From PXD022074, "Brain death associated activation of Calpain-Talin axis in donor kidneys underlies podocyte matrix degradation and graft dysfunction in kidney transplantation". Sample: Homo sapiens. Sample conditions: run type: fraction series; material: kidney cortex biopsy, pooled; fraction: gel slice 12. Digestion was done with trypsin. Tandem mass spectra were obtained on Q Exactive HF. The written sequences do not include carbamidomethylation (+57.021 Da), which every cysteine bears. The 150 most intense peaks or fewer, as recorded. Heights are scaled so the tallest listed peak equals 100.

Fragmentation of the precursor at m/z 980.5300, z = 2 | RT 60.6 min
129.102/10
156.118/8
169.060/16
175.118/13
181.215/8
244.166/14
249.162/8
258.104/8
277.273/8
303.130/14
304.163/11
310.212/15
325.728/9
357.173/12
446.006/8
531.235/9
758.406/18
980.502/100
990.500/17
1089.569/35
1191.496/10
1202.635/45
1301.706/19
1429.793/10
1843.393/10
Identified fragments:
y10 1202.635
y9 1089.569
y11 1301.706
b8 758.406
y8 990.500
b4 303.130
y1 175.118
int(AGLD) 357.173
y2 304.163
y12 1429.793
b6 531.235
Rank 1: SSAGLDKVIVLWTANTER (highly likely)
Molecular formula: C86H142N24O28; Precursor mass error: +1.5 ppm; Intensity explained: 47%; Protein's organism: Homo sapiens; Precursor neutral mass: 1959.045 Da